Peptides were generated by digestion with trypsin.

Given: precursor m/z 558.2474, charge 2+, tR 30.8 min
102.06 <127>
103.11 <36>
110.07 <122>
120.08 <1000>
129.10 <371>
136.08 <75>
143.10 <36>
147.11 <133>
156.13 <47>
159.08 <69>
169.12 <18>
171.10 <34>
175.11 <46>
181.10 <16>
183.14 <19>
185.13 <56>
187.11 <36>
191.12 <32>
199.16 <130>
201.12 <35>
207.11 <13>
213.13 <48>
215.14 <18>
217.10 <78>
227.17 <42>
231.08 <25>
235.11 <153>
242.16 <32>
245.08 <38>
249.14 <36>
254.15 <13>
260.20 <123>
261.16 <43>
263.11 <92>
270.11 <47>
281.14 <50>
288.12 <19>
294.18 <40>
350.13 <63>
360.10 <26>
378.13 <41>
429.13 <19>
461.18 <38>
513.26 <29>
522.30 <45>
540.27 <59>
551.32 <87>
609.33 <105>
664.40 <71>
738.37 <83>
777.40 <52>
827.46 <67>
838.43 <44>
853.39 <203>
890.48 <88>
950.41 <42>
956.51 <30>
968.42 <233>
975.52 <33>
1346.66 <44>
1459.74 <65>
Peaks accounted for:
m/z 120.08: imm(F)
m/z 129.10: y1-H2O
m/z 968.42: y8
m/z 853.39: y7
m/z 235.11: a2
m/z 147.11: y1
m/z 102.06: imm(E)
m/z 260.20: y2
m/z 609.33: y5
m/z 263.11: b2
m/z 738.37: y6
m/z 350.13: a3
m/z 522.30: y4
m/z 950.41: y8-H2O
m/z 378.13: b3
m/z 245.08: internal DE
m/z 360.10: internal DDE
Leading candidate: FDDESFDLK (0.99)
PTMs: none
Share of listed intensity explained: 59%
Measured neutral mass: 1114.480 Da
Residues whose order the peaks leave open: F6-D7
Likely co-fragmented peptide: ASEYIGTVFK (2+, m/z 557.79): b3 288.12, y2 294.18, y5 551.32, y6 664.40, y7 827.46, y8 956.51